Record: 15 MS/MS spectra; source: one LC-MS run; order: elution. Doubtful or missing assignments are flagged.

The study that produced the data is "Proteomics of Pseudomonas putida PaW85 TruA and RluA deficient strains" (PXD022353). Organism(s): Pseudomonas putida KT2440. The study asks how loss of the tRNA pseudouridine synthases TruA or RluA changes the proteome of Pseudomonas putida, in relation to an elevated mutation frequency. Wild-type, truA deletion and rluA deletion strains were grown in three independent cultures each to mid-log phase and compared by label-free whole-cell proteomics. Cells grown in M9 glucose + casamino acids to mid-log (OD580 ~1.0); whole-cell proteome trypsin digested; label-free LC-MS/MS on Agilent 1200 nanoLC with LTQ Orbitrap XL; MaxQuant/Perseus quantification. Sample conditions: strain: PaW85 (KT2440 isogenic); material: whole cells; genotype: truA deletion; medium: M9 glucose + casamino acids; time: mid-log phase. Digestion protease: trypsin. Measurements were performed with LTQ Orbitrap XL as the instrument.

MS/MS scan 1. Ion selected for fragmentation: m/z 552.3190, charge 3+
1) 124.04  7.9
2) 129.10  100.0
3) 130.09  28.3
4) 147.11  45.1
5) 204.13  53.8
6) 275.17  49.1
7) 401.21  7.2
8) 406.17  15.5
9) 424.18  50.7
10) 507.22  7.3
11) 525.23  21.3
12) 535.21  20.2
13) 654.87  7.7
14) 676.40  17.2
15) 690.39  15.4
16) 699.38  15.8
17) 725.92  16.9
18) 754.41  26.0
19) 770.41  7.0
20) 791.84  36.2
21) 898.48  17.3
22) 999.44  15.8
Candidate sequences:
1) RAISTPTRPLTNAAGK selected as M+1, 0.90
Theoretical neutral mass: 1652.9322 Da | Bond coverage: 4 of 15 | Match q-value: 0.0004 | Neutral mass: 1653.935 Da (M+1 peak) | Order not fixed by the main ion series: R1-N12
Annotation: 129.10 = y1-H2O+, 130.09 = y1-NH3+, 147.11 = y1+, 204.13 = y2+, 275.17 = y3+, 654.87 = b12++, 690.39 = b13++, 725.92 = b14++, 754.41 = b15++

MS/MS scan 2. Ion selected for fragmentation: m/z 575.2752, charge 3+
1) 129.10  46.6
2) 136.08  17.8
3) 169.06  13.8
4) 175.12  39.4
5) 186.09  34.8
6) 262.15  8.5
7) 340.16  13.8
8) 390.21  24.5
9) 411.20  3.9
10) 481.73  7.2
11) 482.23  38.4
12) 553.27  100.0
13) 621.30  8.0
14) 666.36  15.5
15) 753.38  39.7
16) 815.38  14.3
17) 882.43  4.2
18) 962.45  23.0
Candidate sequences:
1) AAPNQAASEESLYQSR selected as M+2, 0.75
2) AAPSQAANEESLYQSR selected as M+2, 0.25
Neutral mass: 1722.804 Da (M+2 peak)
Annotation for the leading candidate: 136.08 = imm Y, 175.12 = y1+, 262.15 = y2+, 340.16 = internal PNQ, 390.21 = y3+, 411.20 = internal APNQ, 482.23 = b5+, 553.27 = b6+, 666.36 = y5+, 753.38 = y6+, 882.43 = y7+

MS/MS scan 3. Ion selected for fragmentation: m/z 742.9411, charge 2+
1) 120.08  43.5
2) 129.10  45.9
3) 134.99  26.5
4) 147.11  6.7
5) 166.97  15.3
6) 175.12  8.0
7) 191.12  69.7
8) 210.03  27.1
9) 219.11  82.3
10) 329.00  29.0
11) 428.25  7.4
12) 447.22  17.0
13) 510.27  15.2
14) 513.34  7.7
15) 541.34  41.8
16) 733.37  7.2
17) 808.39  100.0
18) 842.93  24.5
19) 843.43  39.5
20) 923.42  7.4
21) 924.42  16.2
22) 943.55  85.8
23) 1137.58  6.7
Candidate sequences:
1) KGEIIPGVTTVIEK selected as M+1, 0.60
Neutral mass: 1483.868 Da (M+1 peak)
Annotation: 129.10 = y1-H2O+, 147.11 = y1+, 428.25 = b4+, 513.34 = a5+, 541.34 = b5+, 943.55 = y9+

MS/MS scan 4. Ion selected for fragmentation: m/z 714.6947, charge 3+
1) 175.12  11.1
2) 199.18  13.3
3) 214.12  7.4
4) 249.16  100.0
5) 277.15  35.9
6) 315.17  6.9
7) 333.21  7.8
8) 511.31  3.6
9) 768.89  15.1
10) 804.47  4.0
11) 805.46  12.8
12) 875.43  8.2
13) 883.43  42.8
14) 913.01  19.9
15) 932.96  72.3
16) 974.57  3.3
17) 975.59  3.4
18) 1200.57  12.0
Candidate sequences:
1) YIVNDTQYRIPC[Carbamidomethyl]GLDSVK selected as M+1, 0.90
Theoretical neutral mass: 2140.0623 Da | Bond coverage: 5 of 17 | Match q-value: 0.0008 | Neutral mass: 2141.062 Da (M+1 peak) | Order not fixed by the main ion series: Y1-I2, N4-D5, T6-I10, P11-D15, S16-K18
Annotation: 214.12 = internal VN, 249.16 = a2+, 277.15 = b2+, 333.21 = y3+, 768.89 = y13++, 875.43 = y8+, 883.43 = y15++, 932.96 = y16++

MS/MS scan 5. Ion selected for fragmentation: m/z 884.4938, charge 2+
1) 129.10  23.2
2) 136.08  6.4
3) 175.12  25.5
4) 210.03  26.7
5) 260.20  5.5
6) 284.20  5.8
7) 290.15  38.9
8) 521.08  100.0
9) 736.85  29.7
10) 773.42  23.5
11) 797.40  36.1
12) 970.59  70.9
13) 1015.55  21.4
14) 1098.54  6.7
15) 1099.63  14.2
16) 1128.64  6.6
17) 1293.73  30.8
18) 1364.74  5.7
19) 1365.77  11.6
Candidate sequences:
1) FAALAGHEPLTSLAGALK selected as M+1, 0.80
Neutral mass: 1766.973 Da (M+1 peak)
Annotation: 129.10 = y1-H2O+, 260.20 = y2+, 290.15 = b3+, 797.40 = b8+, 970.59 = y10+, 1099.63 = y11+, 1364.74 = y14+

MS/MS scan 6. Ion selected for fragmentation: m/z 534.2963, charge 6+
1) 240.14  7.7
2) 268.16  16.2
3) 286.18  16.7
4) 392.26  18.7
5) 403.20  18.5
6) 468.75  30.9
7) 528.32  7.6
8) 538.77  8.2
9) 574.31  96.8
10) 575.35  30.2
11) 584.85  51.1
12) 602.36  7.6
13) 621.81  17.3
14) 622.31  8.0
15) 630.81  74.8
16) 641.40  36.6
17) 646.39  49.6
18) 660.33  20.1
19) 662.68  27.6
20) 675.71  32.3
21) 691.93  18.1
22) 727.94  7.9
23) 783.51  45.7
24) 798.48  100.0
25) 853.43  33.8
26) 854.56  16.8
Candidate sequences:
1) ELTQKLDHEPSPEEIATLLEKPVAEVKR selected as M+1, 0.60
Neutral mass: 3199.734 Da (M+1 peak)
Annotation: 268.16 = internal PVA, 286.18 = internal IAT, 528.32 = y9++, 538.77 = b9-H2O++, 584.85 = y10++, 602.36 = y5+, 630.81 = b11-H2O++, 641.40 = y11++, 691.93 = y12++, 798.48 = y7+

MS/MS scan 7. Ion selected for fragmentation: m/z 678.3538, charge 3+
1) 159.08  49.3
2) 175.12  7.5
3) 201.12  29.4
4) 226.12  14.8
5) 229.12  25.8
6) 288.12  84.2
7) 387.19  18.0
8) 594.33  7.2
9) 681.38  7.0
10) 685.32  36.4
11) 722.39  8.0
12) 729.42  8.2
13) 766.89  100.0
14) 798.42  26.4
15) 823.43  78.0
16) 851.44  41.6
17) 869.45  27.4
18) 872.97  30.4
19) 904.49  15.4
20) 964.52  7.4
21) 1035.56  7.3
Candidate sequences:
1) RNDLGELAQALEQFKGSR selected as M+1, 0.85
2) RNDLGELAQ[Deamidated]ALEQFKGSR, 0.10
Theoretical neutral mass: 2031.0498 Da | Bond coverage: 9 of 17 | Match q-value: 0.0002 | Neutral mass: 2032.040 Da (M+1 peak) | Order not fixed by the main ion series: R1-E6, F14-S17
Annotation for the leading candidate: 175.12 = y1+, 594.33 = y5+, 685.32 = b6+, 722.39 = y6+, 798.42 = b7+, 851.44 = y7+, 869.45 = b8+, 964.52 = y8+, 1035.56 = y9+

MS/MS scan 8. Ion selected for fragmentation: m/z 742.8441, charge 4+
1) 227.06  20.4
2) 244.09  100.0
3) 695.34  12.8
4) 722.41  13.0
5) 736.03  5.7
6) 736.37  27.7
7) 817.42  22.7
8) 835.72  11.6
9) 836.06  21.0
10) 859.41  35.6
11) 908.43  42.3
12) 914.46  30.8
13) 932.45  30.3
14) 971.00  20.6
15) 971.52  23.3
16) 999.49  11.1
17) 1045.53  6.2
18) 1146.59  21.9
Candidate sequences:
1) DQFADAMQRN[Deamidated]GNDLDKTIDGWAGEVAK selected as M+2, 0.70
2) DQFADAMQRNGN[Deamidated]DLDKTIDGWAGEVAK selected as M+2, 0.15
Neutral mass: 2967.347 Da (M+2 peak)
Annotation for the leading candidate: 227.06 = b2-NH3+, 244.09 = b2+, 695.34 = y13++, 817.42 = y8+, 835.72 = y23+++, 836.06 = y23+++ iso1, 859.41 = y24+++, 908.43 = y25+++, 932.45 = y9+, 1045.53 = y10+, 1146.59 = y11+

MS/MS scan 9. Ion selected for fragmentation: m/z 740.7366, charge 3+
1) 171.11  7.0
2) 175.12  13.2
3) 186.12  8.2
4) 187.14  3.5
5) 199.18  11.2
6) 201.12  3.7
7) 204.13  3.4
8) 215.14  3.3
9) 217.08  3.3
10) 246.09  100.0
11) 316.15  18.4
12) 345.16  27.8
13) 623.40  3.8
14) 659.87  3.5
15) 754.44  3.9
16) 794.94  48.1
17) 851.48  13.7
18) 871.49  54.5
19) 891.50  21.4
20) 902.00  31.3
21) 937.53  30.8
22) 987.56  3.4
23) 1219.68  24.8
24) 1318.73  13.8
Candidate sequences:
1) MNVATLGNVVSQLHMHVIVR selected as M+2, 0.99
Theoretical neutral mass: 2217.1874 Da | Bond coverage: 11 of 19 | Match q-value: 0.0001 | Neutral mass: 2219.188 Da (M+2 peak) | Order not fixed by the main ion series: M1-N2, G7-V9, S11-L13, H16-V19
Annotation: 171.11 = internal VA, 175.12 = y1+, 187.14 = internal TL-CO, 215.14 = internal TL, 246.09 = b2+, 345.16 = b3+, 623.40 = y5+, 659.87 = y11++, 754.44 = y6+, 794.94 = y14++, 851.48 = y15++, 891.50 = y7+, 902.00 = y16++, 937.53 = y17++, 1219.68 = y10+, 1318.73 = y11+

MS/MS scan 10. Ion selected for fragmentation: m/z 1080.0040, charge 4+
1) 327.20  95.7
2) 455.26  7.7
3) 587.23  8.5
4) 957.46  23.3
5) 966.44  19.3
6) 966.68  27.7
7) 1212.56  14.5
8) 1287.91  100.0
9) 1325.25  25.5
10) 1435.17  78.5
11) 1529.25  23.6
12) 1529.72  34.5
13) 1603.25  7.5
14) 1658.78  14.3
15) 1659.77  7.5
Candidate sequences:
1) NVLQPMGWDAFGMPAENAAMKNNVAPAKWTYENIDYMK selected as M+1, 0.15
2) NVLQPMGWDAFGMPAENAAMKNN[Deamidated]VAPAKWTYENIDYMK, 0.10
3) NVLQPMGWDAFGMPAEN[Deamidated]AAMKNNVAPAKWTYENIDYMK, 0.10
4) NVLQPMGWDAFGMPAENAAMKN[Deamidated]NVAPAKWTYENIDYMK, 0.10
Neutral mass: 4315.987 Da (M+1 peak)
Annotation for the leading candidate: 327.20 = b3+, 455.26 = b4+, 587.23 = internal PMGWD, 1287.91 = y34+++, 1435.17 = y25++, 1658.78 = y13+

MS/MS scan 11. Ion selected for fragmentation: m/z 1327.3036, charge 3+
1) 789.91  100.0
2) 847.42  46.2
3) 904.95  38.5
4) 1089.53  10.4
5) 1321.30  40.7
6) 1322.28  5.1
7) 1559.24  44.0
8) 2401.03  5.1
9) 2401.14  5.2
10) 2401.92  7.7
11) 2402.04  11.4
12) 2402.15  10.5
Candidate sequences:
1) ASASSFGQQVEAISPN[Deamidated]LDRPDDDTREITDAVQAFTAR, 0.15
2) ASASSFGQ[Deamidated]QVEAISPNLDRPDDDTREITDAVQAFTAR, 0.10
3) ASASSFGQQ[Deamidated]VEAISPNLDRPDDDTREITDAVQAFTAR, 0.10
Neutral mass: 3978.889 Da
Annotation for the leading candidate: 789.91 = y14++, 847.42 = y15++, 904.95 = y16++, 1321.30 = p-H2O+++, 1559.24 = b29++, 2402.04 = b23+

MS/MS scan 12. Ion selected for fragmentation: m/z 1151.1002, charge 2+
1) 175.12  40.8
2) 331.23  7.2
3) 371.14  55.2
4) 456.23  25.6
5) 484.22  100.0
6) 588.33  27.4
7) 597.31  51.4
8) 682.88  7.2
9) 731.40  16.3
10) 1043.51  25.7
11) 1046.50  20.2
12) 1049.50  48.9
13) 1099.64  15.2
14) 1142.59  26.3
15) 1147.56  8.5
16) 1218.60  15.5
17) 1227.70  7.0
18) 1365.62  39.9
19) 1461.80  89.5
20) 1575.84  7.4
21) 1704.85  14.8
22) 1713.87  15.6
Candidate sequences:
1) C[Carbamidomethyl]IN[Ammonia-loss]LLENPHQGEILVAGEALK, 0.75
Neutral mass: 2300.186 Da
Annotation: 331.23 = y3+, 371.14 = b3+, 456.23 = a4+, 484.22 = b4+, 588.33 = y6+, 597.31 = b5+, 682.88 = y13++, 731.40 = y14++, 1099.64 = y11+, 1142.59 = p-NH3++, 1227.70 = y12+, 1461.80 = y14+, 1575.84 = y15+, 1713.87 = b15+

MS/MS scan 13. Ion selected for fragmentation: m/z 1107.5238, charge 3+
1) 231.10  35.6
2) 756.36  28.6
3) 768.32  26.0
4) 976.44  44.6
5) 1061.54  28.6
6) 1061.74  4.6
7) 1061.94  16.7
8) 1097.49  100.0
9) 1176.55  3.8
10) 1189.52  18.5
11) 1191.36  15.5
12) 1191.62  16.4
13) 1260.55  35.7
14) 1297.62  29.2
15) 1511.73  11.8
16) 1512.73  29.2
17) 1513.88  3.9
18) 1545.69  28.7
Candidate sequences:
1) TELLDKGYDFTLDYVGEVAGNLHGGYNDDK selected as M+2, 0.60
Neutral mass: 3319.550 Da (M+2 peak)
Annotation: 231.10 = b2+, 756.36 = b13++, 768.32 = y7+, 1189.52 = y11+, 1260.55 = y12+, 1511.73 = b13+, 1512.73 = b13+ iso1, 1545.69 = y15+

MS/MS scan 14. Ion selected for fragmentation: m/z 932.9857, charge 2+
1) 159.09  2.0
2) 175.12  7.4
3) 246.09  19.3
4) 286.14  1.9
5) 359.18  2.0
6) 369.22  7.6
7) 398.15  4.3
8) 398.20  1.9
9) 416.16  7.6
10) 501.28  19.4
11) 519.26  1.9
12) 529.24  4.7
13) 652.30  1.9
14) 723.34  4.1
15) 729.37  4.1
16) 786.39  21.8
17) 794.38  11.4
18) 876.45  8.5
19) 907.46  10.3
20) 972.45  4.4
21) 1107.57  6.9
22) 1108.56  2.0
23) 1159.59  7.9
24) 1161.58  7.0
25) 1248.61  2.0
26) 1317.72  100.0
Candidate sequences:
1) MNTSLPLSLIAAYAENR selected as M+1, 0.99
Theoretical neutral mass: 1862.9560 Da | Bond coverage: 8 of 16 | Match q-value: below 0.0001 | Neutral mass: 1863.957 Da (M+1 peak) | Order not fixed by the main ion series: M1-N2, T3-L5, P6-L7, S8-L9, Y13-N16
Annotation: 175.12 = y1+, 246.09 = b2+, 416.16 = b4-H2O+, 529.24 = b5-H2O+, 652.30 = y5+, 723.34 = y6+, 794.38 = y7+, 907.46 = y8+, 1107.57 = y10+, 1317.72 = y12+

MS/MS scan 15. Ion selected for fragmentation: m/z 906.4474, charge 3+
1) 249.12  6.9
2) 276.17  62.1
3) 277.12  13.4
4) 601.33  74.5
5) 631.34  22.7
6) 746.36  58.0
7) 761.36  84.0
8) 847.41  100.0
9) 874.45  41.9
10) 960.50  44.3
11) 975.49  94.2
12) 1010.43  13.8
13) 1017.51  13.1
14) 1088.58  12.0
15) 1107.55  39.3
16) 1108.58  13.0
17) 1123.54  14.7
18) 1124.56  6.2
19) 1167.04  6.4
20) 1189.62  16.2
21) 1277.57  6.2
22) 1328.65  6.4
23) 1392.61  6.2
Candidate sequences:
1) EAGKSAFGDFLQFETLTLC[Carbamidomethyl]PIDTR selected as M+1, 0.90
Theoretical neutral mass: 2715.3214 Da | Bond coverage: 8 of 23 | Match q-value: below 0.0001 | Neutral mass: 2716.320 Da (M+1 peak) | Order not fixed by the main ion series: E1-L11, Q12-E14, P20-D22, T23-R24
Annotation: 249.12 = internal FE-CO, 276.17 = y2+, 277.12 = internal FE, 601.33 = y5+, 761.36 = y6+, 874.45 = y7+, 975.49 = y8+, 1088.58 = y9+, 1123.54 = b11+, 1189.62 = y10+